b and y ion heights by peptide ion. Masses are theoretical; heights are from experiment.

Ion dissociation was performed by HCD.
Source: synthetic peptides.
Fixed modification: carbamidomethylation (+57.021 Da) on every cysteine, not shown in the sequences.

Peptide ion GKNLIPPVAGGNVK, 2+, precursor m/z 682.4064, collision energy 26
147.113 5 y1
186.124 37 b2
246.181 1 y2
300.167 18 b3
413.251 87 b4
419.743 11 y9^2
474.267 10 y5
526.335 325 b5
545.304 13 y6
623.388 8 b6
644.373 2 y7
741.425 24 y8
819.509 5 b8
838.478 999 y9
951.562 73 y10
1064.646 23 y11
1178.689 29 y12
1217.700 2 b13

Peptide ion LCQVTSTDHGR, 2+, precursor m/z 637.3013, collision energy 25
232.140 102 y2
274.122 694 b2
369.199 206 y3
402.181 494 b3
484.226 103 y4
500.744 403 y9^2
501.249 391 b4
580.759 627 y10^2
585.274 99 y5
602.297 74 b5
672.306 347 y6
773.354 999 y7
872.422 554 y8
1000.481 871 y9
1042.462 90 b9

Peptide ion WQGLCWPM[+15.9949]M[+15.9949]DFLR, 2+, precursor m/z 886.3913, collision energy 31
175.119 340 y1
288.203 183 y2
315.145 464 b2
372.167 509 b3
435.271 433 y3
471.215 169 y7^2
550.298 232 y4
941.422 999 y7
1127.501 299 y8
1287.532 226 y9
1457.637 450 y11

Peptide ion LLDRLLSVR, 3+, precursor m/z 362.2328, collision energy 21
175.119 16 y1
227.175 42 b2
249.655 8 b4^2
361.219 80 y3
372.248 60 y6^2
429.761 847 y7^2
474.303 16 y4
486.303 999 y8^2
498.303 19 b4
611.388 42 b5

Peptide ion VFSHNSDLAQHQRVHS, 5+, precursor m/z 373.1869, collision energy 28
106.050 33 y1
243.109 287 y2
313.672 36 y5^2
321.502 53 y8^3
342.177 29 y3
359.197 45 y9^3
382.202 763 y6^2
446.231 154 y7^2
481.749 999 y8^2
498.278 159 y4
510.250 120 y13^3
538.291 141 y9^2
595.805 61 y10^2
626.337 362 y5
639.321 36 y11^2
696.342 136 y12^2
763.396 402 y6
787.337 67 b7
891.454 61 y7
962.492 26 y8